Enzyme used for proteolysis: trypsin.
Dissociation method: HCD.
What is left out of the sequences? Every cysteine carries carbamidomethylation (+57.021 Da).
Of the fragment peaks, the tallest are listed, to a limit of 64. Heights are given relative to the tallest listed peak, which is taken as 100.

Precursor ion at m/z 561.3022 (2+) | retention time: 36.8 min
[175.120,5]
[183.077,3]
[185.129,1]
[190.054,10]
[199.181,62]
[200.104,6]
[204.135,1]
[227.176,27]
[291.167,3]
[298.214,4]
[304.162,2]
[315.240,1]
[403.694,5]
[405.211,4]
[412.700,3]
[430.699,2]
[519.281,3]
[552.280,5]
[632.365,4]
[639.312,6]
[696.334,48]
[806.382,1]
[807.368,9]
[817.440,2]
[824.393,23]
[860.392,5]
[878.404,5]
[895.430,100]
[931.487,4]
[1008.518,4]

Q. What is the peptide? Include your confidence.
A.
1. LIAQGSFTER, near certain, 99%

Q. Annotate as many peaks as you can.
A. [(175.120, "y1"), (185.129, "internal IA"), (199.181, "a2"), (200.104, "internal AQ"), (227.176, "b2"), (298.214, "b3"), (304.162, "y2"), (403.694, "y7-H2O++"), (405.211, "y3"), (412.700, "y7++"), (552.280, "y4"), (639.312, "y5"), (696.334, "y6"), (806.382, "y7-H2O"), (807.368, "y7-NH3"), (824.393, "y7"), (878.404, "y8-NH3"), (895.430, "y8"), (1008.518, "y9")]

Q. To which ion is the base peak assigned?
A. The ion y8 gives the peak at m/z 895.430; it corresponds to the last 8 residues (AQGSFTER), charge 1+.

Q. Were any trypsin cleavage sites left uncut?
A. Missed sites: 0.

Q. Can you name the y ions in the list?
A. y1, y2, y3, y4, y5, y6, y7, y8 and y9.

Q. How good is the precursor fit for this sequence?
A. The error is +1.9 ppm relative to the theoretical m/z of 561.3011.